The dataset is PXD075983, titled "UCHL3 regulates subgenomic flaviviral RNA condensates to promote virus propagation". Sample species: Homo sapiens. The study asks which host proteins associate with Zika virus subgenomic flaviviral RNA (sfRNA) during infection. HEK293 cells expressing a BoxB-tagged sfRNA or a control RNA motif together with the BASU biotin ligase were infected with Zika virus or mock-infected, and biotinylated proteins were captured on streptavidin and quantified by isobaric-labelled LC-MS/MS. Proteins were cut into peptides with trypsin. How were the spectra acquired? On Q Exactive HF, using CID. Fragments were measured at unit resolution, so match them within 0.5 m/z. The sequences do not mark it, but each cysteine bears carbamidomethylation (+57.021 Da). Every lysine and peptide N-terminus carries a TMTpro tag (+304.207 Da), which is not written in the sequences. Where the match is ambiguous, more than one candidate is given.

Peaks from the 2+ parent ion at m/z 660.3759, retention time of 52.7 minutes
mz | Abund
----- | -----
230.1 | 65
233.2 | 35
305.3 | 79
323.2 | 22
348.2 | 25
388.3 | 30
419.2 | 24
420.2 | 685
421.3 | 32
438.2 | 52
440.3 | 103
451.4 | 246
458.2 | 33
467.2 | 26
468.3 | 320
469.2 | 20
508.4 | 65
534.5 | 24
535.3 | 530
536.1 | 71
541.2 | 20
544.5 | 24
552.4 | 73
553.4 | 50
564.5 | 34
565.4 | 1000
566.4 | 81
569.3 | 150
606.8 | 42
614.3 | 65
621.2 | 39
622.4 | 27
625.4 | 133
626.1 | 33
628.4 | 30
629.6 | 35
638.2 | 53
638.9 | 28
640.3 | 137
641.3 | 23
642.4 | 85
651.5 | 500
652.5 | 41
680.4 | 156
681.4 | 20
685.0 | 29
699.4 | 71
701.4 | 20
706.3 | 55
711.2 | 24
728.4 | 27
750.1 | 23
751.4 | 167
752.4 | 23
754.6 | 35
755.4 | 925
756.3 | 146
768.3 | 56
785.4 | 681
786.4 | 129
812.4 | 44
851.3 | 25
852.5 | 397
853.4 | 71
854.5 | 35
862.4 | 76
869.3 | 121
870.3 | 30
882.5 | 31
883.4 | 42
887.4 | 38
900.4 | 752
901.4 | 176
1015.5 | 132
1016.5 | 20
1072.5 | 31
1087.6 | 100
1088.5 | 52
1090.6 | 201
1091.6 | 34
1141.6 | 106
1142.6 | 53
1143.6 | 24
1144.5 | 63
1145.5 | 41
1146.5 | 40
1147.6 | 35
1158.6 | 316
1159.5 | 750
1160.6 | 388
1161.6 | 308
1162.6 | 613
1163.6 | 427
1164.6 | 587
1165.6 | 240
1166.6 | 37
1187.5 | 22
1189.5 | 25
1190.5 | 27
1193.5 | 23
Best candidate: YTADGGK (0.99)
Elemental formula: C46[13C]14H96N10[15N]4O18 | Calculated mass: 1318.7378 Da | Mass error: -0.4 ppm | Protein match: Lipocalin-1 (LCN1, P31025) | Residues: 95-101 | Taxon: Homo sapiens | Observed mass: 1318.737 Da
Ions assigned:
- 440.3: a1
- 451.4: y1
- 468.3: b1
- 469.2: b1 iso1
- 508.4: y2
- 565.4: y3
- 566.4: y3 iso1
- 569.3: b2
- 640.3: b3
- 641.3: b3 iso1
- 651.5: precursor-H2O++
- 680.4: y4
- 681.4: y4 iso1
- 751.4: y5
- 752.4: y5 iso1
- 755.4: b4
- 756.3: b4 iso1
- 812.4: b5
- 852.5: y6
- 853.4: y6 iso1
- 869.3: b6
- 870.3: b6 iso1